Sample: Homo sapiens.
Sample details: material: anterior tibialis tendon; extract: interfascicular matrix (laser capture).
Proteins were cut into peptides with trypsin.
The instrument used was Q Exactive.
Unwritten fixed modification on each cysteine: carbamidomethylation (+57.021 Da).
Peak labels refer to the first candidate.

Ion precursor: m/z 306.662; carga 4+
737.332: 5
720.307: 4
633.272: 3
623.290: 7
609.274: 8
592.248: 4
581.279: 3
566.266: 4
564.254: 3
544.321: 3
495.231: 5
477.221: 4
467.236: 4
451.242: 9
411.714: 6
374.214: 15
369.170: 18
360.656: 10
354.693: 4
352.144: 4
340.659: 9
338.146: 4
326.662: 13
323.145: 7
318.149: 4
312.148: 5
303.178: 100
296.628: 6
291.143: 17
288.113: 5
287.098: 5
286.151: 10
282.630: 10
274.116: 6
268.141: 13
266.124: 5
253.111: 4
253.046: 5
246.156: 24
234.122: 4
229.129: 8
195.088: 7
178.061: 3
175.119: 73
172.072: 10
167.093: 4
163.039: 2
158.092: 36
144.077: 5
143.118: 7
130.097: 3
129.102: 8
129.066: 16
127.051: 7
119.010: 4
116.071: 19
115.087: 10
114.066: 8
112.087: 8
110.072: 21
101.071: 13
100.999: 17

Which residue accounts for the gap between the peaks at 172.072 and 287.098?
The gap comes to 115.026. The residue that fits is aspartate (D), residue mass 115.027.

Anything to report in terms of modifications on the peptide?
No, there is none to report.

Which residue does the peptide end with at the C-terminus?
Arginine, R.

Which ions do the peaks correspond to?
y1 175.119
y2 246.156
y3 303.178
y4 374.214
y6 544.321
b2 172.072
b3 287.098
b6 609.274
b7++ 340.659
b8 737.332
b8++ 369.170
y1-NH3 158.092
y2-NH3 229.129
y3-NH3 286.151
b6-NH3 592.248
b6-NH3++ 296.628
b8-NH3 720.307
b8-NH3++ 360.656
a2 144.077
a6 581.279
AG-CO internal 101.071
AG internal 129.066
GH-CO internal 167.093
GH internal 195.088
GHA internal 266.124
GHAG internal 323.145
imm H 110.072
imm R-NH3 112.087

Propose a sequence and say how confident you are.
NGDKGHAGLAGAR
P(correct): 99%

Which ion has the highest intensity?
Identity of m/z 303.178: y3 - the last 3 residues (GAR), charge 1+.

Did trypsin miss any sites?
1, on the C-terminal side of K4.

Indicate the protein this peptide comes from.
Collagen alpha-2(I) chain (COL1A2, P08123), residues 507 to 519.

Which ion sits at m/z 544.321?
The peak at m/z 544.321 is y6: the last 6 residues (GLAGAR), charge 1+.